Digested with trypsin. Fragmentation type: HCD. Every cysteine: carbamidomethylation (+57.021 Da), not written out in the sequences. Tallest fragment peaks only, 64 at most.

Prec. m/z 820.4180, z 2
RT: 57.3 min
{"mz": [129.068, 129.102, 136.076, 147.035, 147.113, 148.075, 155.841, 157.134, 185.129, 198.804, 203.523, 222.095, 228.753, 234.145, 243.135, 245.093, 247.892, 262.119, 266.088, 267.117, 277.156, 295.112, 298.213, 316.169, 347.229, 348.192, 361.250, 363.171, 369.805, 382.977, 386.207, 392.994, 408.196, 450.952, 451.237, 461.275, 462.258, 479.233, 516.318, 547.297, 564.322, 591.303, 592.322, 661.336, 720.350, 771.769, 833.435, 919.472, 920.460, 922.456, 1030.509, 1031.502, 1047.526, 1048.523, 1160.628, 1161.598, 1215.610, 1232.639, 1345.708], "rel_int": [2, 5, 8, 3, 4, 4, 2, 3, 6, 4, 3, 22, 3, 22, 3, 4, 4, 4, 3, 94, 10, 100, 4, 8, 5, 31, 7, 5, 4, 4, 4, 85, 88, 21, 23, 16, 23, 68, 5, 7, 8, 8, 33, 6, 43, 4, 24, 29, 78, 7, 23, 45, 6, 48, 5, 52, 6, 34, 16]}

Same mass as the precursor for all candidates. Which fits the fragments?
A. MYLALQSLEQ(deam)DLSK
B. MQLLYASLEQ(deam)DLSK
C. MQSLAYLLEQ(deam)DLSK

(A)
For the b and y ions, the match counts are 16 for A, 8 for B and 7 for C.

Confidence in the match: very high
Ion assignments: 129.102 -> y1-H2O; 136.076 -> imm Y; 147.113 -> y1; 157.134 -> LA-CO internal; 185.129 -> LA internal; 234.145 -> y2; 243.135 -> LE internal; 267.117 -> a2; 277.156 -> YL internal; 295.112 -> b2; 298.213 -> LAL internal; 347.229 -> y3; 348.192 -> YLA internal; 408.196 -> b3; 451.237 -> a4; 461.275 -> YLAL internal; 462.258 -> y4; 479.233 -> b4; 564.322 -> a5; 591.303 -> y5; 592.322 -> b5; 720.350 -> y6; 833.435 -> y7; 920.460 -> y8; 1030.509 -> y9-H2O; 1031.502 -> y9-NH3; 1048.523 -> y9; 1161.598 -> y10; 1215.610 -> y11-NH3; 1232.639 -> y11; 1345.708 -> y12